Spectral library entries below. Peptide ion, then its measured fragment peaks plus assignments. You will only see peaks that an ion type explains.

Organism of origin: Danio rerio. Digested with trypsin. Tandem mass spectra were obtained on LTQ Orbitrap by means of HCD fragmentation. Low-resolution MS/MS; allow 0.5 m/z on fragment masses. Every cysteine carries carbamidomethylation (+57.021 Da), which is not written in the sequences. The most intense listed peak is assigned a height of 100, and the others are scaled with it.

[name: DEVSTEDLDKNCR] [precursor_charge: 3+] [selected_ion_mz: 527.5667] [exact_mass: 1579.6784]
157.0 [8%] = y(1)-H2O; 217.1 [42%] = a(2); 245.0 [40%] = b(2); 461.0 [16%] = y(7)++; 525.3 [11%] = y(8)++
575.7 [20%] = y(9)++; 619.4 [100%] = y(10)++; 660.0 [10%] = y(11)-H2O++; 668.9 [59%] = y(11)++; 692.2 [12%] = y(5)
733.5 [6%] = y(12)++; 805.4 [4%] = y(6); 902.4 [2%] = y(7)-H2O; 920.4 [18%] = y(7); 1032.4 [6%] = y(8)-NH3
1049.5 [4%] = y(8); 1050.3 [1%] = y(8) M+1; 1132.4 [3%] = b(10); 1150.6 [1%] = y(9); 1237.6 [2%] = y(10)
$$$$
Conf.: 99%

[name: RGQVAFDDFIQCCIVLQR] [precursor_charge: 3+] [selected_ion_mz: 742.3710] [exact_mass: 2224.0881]
512.4 [27%] = b(5); 515.4 [31%] = y(4); 628.5 [22%] = y(5); 770.5 [12%] = y(6)-H2O; 774.5 [13%] = b(7)
788.5 [16%] = y(6); 872.4 [11%] = b(8)-NH3; 889.4 [100%] = b(8); 890.5 [37%] = b(8) M+1; 948.5 [69%] = y(7)
949.5 [10%] = y(7) M+1; 1036.6 [57%] = b(9); 1059.6 [18%] = y(8)-NH3; 1076.5 [50%] = y(8); 1077.6 [24%] = y(8) M+1
1149.6 [14%] = b(10); 1277.7 [17%] = b(11); 1278.7 [15%] = b(11) M+1; 1336.8 [5%] = y(10)
$$$$
Conf.: 99%

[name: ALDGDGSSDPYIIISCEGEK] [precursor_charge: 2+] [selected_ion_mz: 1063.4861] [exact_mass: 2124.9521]
157.1 [23%] = a(2); 185.1 [28%] = b(2); 333.1 [23%] = y(3); 462.2 [19%] = y(4); 472.2 [18%] = b(5)
511.2 [12%] = b(6)-H2O; 598.2 [15%] = b(7)-H2O; 616.1 [29%] = b(7); 709.2 [91%] = y(6); 710.2 [28%] = y(6) M+1
818.3 [26%] = b(9); 822.4 [84%] = y(7); 823.4 [27%] = y(7) M+1; 935.4 [58%] = y(8); 1048.7 [36%] = y(9)
1173.5 [15%] = b(12)-H2O; 1308.6 [100%] = y(11); 1309.7 [43%] = y(11) M+1; 1423.6 [24%] = y(12); 1424.7 [8%] = y(12) M+1
1510.7 [16%] = y(13); 1597.7 [9%] = y(14); 1775.7 [6%] = b(17)-H2O; 1826.7 [5%] = y(17)
$$$$
Conf.: 99%

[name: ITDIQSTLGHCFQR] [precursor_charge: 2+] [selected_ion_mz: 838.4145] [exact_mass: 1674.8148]
175.1 [19%] = y(1); 187.2 [20%] = a(2); 215.1 [32%] = b(2); 302.2 [14%] = a(3); 330.1 [50%] = b(3)
553.2 [22%] = y(9)++ or b(5)-H2O; 747.4 [61%] = y(5); 804.3 [57%] = y(6); 854.6 [9%] = b(8)-H2O; 917.5 [88%] = y(7)
929.4 [8%] = b(9); 1018.5 [45%] = y(8); 1105.6 [100%] = y(9); 1208.6 [11%] = b(11)-H2O; 1233.6 [80%] = y(10)
1234.5 [47%] = y(10) M+1; 1444.8 [4%] = y(12)-NH3
$$$$
Conf.: 99%